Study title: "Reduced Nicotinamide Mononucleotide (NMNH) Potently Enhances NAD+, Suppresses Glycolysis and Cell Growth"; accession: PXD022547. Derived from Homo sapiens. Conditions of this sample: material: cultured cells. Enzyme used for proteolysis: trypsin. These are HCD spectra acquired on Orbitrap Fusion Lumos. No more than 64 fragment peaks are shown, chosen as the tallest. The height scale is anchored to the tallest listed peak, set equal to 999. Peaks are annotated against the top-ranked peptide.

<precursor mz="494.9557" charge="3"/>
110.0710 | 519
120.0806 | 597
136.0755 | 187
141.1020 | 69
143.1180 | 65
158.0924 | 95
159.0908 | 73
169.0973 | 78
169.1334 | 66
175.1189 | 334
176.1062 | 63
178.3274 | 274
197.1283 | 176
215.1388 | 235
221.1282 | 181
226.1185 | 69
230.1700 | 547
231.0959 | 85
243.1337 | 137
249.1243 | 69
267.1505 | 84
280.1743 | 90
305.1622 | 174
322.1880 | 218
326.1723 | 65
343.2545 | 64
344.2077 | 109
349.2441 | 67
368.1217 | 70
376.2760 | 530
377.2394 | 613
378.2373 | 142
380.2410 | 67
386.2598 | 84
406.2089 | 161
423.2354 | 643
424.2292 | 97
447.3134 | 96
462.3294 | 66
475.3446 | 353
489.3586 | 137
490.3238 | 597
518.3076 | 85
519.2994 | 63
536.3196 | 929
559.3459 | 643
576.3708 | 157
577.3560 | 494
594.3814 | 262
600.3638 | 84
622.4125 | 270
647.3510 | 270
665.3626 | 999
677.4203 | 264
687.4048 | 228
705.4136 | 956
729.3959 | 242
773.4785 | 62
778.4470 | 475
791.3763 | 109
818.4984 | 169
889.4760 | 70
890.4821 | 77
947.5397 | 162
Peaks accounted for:
175.12 → y1+
322.19 → y2+
423.24 → y3+
536.32 → y4+
665.36 → y5+
778.45 → y6+
377.24 → b1+
490.32 → b2+
577.36 → b3+
705.41 → b4+
818.50 → b5+
947.54 → b6+
158.09 → y1-NH3+
305.16 → y2-NH3+
406.21 → y3-NH3+
518.31 → y4-H2O+
647.35 → y5-H2O+
889.48 → y7-NH3+
559.35 → b3-H2O+
687.40 → b4-H2O+
349.24 → a1+
462.33 → a2+
677.42 → a4+
197.13 → internal IT-H2O
215.14 → internal IT
221.13 → internal TF-CO
243.13 → internal LE
249.12 → internal TF
120.08 → F immonium
230.17 → intact tag
890.48 → y7-NH3+ iso1
What it could be:
1) (tmt)-FLSQLEITFR: 99%
Formula: C67[13C]4H112N15[15N]O18
Calculated mass: 1481.8445 Da
Mass error: +0.5 ppm
Intensity explained: 69%
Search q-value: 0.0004
From protein: ATP-binding cassette sub-family E member 1 (ABCE1, P61221)
Organism: Homo sapiens
Observed mass: 1481.845 Da